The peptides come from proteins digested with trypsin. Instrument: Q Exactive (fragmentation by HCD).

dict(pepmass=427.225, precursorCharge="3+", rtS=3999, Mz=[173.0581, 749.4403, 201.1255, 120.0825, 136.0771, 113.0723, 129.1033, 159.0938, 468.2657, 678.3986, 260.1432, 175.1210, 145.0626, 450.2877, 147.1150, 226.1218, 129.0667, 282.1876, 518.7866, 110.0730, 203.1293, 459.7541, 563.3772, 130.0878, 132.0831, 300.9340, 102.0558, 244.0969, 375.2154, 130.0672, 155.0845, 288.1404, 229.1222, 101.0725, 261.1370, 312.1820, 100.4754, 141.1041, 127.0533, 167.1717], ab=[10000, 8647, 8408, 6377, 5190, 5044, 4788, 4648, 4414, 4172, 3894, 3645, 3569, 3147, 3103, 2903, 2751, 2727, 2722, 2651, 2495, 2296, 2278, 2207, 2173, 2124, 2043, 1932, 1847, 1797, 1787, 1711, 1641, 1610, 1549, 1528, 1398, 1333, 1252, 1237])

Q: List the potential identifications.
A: DGATWADIFKR
Match confidence: 0.99

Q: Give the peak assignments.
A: 101.07 -> GA-CO internal | 120.08 -> imm. F | 129.07 -> GA internal | 145.06 -> a(2) | 159.09 -> imm. W | 173.06 -> b(2) | 175.12 -> y(1) | 201.13 -> DI-CO internal | 229.12 -> DI internal | 244.10 -> b(3) | 260.14 -> TW-CO internal | 282.19 -> y(4)^2 | 288.14 -> TW internal | 375.22 -> y(6)^2 | 450.29 -> y(3) | 459.75 -> y(7)-NH3^2 | 468.27 -> y(7)^2 | 518.79 -> y(8)^2 | 563.38 -> y(4) | 678.40 -> y(5) | 749.44 -> y(6)

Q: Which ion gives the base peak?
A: That peak, m/z 173.0581, is b(2): the first 2 residues (DG), charge 1+.